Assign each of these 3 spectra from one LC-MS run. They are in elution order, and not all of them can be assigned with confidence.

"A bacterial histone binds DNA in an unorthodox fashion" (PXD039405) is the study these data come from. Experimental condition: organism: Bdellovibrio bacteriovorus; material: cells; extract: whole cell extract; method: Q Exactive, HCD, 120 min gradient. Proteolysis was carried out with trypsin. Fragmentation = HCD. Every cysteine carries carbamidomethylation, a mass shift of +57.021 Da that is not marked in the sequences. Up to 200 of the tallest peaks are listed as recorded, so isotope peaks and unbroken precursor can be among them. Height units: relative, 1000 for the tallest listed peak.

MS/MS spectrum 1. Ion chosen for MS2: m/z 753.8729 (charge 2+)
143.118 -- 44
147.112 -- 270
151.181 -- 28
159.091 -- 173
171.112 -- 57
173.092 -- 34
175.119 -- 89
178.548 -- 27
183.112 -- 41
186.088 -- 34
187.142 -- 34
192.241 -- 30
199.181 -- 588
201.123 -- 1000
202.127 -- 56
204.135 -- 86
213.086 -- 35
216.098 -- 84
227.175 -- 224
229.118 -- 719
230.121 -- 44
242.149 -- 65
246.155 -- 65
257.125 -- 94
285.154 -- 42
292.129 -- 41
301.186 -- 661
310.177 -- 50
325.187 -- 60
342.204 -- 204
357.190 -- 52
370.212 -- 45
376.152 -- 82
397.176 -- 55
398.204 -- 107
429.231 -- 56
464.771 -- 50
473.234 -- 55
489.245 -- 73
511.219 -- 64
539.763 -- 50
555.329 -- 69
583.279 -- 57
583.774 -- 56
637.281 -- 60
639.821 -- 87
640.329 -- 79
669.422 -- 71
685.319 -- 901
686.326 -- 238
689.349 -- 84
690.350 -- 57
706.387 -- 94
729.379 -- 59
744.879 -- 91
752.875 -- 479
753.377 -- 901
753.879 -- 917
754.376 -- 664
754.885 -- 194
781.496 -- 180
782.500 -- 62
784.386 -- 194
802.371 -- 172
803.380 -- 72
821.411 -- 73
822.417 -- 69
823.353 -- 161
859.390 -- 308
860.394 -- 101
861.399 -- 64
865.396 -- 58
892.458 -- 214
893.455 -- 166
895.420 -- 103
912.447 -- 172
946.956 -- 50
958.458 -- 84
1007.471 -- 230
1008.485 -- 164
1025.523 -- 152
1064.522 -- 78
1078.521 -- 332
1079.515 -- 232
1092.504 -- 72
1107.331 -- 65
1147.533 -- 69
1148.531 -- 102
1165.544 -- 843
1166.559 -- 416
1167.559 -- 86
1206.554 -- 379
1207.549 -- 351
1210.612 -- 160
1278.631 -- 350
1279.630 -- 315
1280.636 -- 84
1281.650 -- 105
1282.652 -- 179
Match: DILSADADVVANPGK with a sodium ion in place of a proton (+21.982 Da) (unlocalised) - 90%
What each peak is:
143.118  int VA-28
147.112  y(1)
171.112  int VA
186.088  int AN
199.181  int IL-28
201.123  a(2)
202.127  a(2) iso1
204.135  y(2)
227.175  int IL
229.118  b(2)
230.121  b(2) iso1
285.154  int VAN
301.186  y(3)
342.204  b(3)
398.204  y(4)-17
429.231  b(4)
539.763  y(11)(2+)
583.279  y(12)(2+)
639.821  y(13)(2+)
744.879  prec-18(2+)
753.879  prec(2+)
754.376  prec(2+) iso1
821.411  y(8)
822.417  y(8) iso1
823.353  b(8)
892.458  y(9)
893.455  y(9) iso1
1007.471  y(10)
1064.522  a(11)
1078.521  y(11)
1092.504  b(11)
1147.533  y(12)-18
1148.531  y(12)-17
1165.544  y(12)
1206.554  b(12)
1207.549  b(12) iso1
1278.631  y(13)
1279.630  y(13) iso1
1280.636  y(13) iso2
1281.650  y(13) iso3

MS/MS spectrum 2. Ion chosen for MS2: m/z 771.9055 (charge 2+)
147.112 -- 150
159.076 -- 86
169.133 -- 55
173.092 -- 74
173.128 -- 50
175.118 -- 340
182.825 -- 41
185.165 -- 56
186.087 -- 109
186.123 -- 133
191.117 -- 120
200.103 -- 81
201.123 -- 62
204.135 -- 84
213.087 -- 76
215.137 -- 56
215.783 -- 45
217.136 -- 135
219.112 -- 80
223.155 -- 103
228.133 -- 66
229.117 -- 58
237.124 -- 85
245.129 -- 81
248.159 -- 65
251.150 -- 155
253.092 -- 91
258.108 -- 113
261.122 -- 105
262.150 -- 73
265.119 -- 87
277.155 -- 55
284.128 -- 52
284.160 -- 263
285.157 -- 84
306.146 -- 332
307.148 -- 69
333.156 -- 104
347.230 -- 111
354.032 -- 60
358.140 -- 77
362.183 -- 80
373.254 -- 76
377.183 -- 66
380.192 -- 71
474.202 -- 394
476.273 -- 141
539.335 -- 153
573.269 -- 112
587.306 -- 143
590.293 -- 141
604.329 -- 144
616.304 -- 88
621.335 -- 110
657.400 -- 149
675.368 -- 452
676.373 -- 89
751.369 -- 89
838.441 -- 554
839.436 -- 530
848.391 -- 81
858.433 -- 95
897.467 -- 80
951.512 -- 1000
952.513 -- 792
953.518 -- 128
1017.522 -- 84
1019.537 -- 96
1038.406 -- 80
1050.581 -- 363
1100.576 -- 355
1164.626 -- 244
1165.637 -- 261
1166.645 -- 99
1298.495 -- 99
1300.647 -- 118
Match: SAFANVIYAQESLK selected as M+2 - 99%
Modified residues: none
Monoisotopic mass: 1539.7933 Da
Bonds covered: 11 of 13
What each peak is:
147.112  y(1)
159.076  b(2)
173.128  int SL-28
186.087  int AN
191.117  int AF-28
200.103  int AQ
201.123  int SL
219.112  int AF
258.108  int QE
277.155  int IY
285.157  int ANV
306.146  b(3)
307.148  b(3) iso1
333.156  int FAN
347.230  y(3)
377.183  b(4)
474.202  b(5)-17
476.273  y(4)
573.269  b(6)-17
587.306  y(5)-17
590.293  b(6)
604.329  y(5)
675.368  y(6)
676.373  y(6) iso1
838.441  y(7)
951.512  y(8)
952.513  y(8) iso1
953.518  y(8) iso2
1050.581  y(9)
1164.626  y(10)
1165.637  y(10) iso1
1166.645  y(10) iso2

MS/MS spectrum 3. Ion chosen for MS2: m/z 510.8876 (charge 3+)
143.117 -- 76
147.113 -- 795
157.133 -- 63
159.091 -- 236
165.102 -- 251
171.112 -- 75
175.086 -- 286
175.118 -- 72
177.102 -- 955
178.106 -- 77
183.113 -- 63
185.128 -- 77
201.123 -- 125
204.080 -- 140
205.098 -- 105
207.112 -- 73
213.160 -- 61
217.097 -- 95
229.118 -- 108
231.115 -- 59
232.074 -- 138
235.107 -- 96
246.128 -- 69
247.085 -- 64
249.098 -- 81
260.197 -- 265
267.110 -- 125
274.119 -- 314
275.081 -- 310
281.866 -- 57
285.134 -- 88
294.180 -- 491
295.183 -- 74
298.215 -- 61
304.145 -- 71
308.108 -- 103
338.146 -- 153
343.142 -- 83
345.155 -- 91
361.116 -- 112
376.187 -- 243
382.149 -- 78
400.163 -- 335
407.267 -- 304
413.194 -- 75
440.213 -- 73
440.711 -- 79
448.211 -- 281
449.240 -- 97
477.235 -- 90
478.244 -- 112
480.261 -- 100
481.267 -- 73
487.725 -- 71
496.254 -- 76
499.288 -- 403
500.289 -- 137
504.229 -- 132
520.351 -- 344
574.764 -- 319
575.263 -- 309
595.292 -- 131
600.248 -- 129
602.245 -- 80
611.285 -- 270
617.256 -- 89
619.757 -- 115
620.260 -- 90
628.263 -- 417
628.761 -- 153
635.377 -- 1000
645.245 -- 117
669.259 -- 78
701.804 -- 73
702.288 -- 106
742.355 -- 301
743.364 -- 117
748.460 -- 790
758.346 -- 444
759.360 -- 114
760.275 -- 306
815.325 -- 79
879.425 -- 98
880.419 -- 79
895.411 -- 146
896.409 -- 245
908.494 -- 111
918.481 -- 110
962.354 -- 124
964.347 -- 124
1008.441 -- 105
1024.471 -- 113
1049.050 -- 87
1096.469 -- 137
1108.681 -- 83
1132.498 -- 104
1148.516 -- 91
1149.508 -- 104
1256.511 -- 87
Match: AGFCAEHFDW[+15.9949]FK - 70%
What each peak is:
147.113  y(1)
159.091  Imm-W
294.180  y(2)
295.183  y(2) iso1
338.146  int AEH
361.116  int CAE
400.163  int HFD
448.211  y(6)(2+)
478.244  y(3)-18
496.254  y(3)
611.285  y(4)
619.757  y(9)-17(2+)
620.260  y(9)-17(2+) iso1
628.263  y(9)(2+)
628.761  y(9)(2+) iso1
701.804  y(10)(2+)
758.346  y(5)
895.411  y(6)
1024.471  y(7)